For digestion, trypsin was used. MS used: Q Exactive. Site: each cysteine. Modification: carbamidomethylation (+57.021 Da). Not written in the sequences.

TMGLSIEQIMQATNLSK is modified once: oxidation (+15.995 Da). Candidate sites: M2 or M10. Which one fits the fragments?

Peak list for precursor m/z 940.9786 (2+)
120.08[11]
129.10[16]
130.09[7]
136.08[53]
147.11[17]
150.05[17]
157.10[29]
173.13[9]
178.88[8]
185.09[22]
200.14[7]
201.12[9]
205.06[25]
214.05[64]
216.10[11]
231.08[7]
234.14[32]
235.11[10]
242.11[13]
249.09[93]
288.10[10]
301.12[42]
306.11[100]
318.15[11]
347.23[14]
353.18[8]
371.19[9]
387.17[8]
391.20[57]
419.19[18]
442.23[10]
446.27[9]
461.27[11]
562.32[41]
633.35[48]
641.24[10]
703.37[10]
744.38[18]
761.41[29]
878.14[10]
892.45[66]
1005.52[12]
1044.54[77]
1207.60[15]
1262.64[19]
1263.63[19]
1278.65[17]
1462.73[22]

Take b2 at 249.09, b3 at 306.11 and y8 at 892.45: this evidence fits M2 and not M10. Site: M2. Peptide: TM[+15.9949]GLSIEQIMQATNLSK.

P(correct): 99%
Fragment ions: 147.11 y1, 234.14 y2, 347.23 y3, 461.27 y4, 562.32 y5, 633.35 y6, 761.41 y7, 892.45 y8, 1262.64 y11, 249.09 b2, 306.11 b3, 419.19 b4, 129.10 y1-H2O, 130.09 y1-NH3, 744.38 y7-NH3, 185.09 b2-CH4SO, 231.08 b2-H2O, 242.11 b3-CH4SO, 288.10 b3-H2O, 442.23 b5-CH4SO, 391.20 a4, 173.13 int LS-CO, 201.12 int LS, 205.06 int M[+15.9949]G, 216.10 int TN, 371.19 int IEQ